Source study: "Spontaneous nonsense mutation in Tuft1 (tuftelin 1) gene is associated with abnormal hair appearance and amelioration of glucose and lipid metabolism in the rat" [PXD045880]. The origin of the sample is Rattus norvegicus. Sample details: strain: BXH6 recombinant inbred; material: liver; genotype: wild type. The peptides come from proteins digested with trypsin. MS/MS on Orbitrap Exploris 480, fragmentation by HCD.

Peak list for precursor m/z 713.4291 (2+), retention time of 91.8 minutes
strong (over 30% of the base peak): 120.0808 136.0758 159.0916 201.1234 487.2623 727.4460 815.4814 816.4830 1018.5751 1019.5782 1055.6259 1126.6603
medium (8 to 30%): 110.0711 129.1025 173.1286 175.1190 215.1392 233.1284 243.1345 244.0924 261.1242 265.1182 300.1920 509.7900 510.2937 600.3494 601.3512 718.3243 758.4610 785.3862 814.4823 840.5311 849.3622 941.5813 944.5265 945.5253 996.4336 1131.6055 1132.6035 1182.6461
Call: SLVANTLPLLQTR
Certainty: 99%
Formula: C63H112N18O19
Calculated mass: 1424.8351 Da
Mass error: +6.0 ppm
Observed mass: 1424.844 Da
Residues whose order the peaks leave open: S1-L2, P8-T12
Peak identities:
ion	m/z
y1 +R	175.1190
y6	727.4460
y7 +L	840.5311
y8 +T	941.5813
y9 +N	1055.6259
y10 +A	1126.6603
b2 +SL	201.1234
b3 +V	300.1920
a2	173.1286